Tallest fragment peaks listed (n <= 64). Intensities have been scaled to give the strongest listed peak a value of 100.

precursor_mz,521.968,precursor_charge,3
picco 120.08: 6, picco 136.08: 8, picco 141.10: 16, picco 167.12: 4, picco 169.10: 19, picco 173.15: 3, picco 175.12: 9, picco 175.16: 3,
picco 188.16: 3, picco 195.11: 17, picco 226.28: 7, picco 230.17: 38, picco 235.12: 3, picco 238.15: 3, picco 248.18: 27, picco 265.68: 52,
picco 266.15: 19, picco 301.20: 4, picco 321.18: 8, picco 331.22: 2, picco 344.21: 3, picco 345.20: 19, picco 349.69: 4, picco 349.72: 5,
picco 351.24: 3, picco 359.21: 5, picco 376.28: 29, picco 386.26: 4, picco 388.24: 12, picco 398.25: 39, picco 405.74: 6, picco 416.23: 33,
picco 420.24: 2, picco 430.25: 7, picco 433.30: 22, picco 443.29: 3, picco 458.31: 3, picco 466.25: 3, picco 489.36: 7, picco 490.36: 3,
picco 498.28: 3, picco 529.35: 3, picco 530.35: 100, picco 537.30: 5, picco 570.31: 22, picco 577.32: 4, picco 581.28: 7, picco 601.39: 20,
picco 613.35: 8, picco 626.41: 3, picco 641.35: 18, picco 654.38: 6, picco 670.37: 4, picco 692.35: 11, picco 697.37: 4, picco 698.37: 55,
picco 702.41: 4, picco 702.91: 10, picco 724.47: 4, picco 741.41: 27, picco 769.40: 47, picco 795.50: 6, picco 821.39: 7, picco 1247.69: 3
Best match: [+229.1629]-DAPGAGAPPAPGK[+229.1629]
ID confidence: very high
Mods: a TMT 6/10/11-plex tag on the N-terminus and a TMT 6/10/11-plex tag on K13 | Formula: C64[13C]8H116N16[15N]2O20 | Calculated monoisotopic mass: 1562.8822 Da | Matched intensity: 75% | Cleavages seen: 11 of 12 | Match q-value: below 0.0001 | Organism: Homo sapiens
Peak assignments: 141.10 -> AP-CO internal, 167.12 -> PP-CO internal, 169.10 -> AP internal, 195.11 -> PP internal, 230.17 -> cleaved tag, 265.68 -> y3(2+), 266.15 -> APP internal, 301.20 -> y4(2+), 345.20 -> b1, 349.72 -> y5(2+), 376.28 -> y1, 388.24 -> a2, 398.25 -> y6(2+), 416.23 -> b2, 433.30 -> y2, 530.35 -> y3, 570.31 -> b4, 601.39 -> y4, 613.35 -> a5, 641.35 -> b5, 670.37 -> a6, 698.37 -> b6, 741.41 -> a7, 769.40 -> b7, 795.50 -> y6

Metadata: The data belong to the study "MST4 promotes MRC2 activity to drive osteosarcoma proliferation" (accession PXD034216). Material from Homo sapiens was analysed. Recorded for this sample: strain: SaOS-2; material: osteosarcoma cells; tmt mix: MST4 overexpression and empty vector control, three replicates each. Proteolysis was carried out with trypsin. For these measurements the instrument was Orbitrap Fusion and fragmentation was done by HCD.